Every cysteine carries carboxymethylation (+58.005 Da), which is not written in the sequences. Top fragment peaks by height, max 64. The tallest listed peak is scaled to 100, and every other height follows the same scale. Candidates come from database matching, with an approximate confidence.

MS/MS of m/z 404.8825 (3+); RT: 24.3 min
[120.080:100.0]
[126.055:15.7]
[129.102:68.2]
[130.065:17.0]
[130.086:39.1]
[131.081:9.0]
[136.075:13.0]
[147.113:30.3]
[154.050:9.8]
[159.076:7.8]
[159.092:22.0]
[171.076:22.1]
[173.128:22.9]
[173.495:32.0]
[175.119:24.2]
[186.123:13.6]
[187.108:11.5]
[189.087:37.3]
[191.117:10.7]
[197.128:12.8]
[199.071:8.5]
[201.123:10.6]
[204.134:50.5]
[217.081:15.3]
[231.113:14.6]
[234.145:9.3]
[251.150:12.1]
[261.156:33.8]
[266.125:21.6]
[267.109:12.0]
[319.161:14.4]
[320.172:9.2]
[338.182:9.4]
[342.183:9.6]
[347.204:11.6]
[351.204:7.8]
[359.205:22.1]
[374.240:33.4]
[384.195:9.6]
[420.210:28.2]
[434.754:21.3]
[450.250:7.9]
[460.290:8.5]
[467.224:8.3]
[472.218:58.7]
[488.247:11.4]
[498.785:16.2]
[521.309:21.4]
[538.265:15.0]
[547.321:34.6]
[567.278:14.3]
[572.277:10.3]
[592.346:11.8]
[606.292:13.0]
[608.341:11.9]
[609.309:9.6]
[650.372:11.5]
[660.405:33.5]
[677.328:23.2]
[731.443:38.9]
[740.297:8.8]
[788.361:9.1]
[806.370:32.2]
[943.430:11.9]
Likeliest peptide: SEAGHALSLTAR - 99%
Mods: none
Theoretical neutral mass: 1211.6258 Da
Mass error: -0.1 ppm
Explained intensity: 19%
Bond coverage: 8 of 11
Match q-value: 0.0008
Observed mass: 1211.626 Da
Fragment matches: 175.119 y1, 189.087 a2, 199.071 b2-H2O, 217.081 b2, 347.204 y3, 434.754 y8++, 460.290 y4, 498.785 y10++, 547.321 y5, 660.405 y6, 731.443 y7

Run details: The sample was taken from Sus scrofa. Conditions of this sample: material: vocal fold; treatment: native (not decellularized). Proteins were subjected to digestion with trypsin. The experiment used Orbitrap Fusion as its mass spectrometer.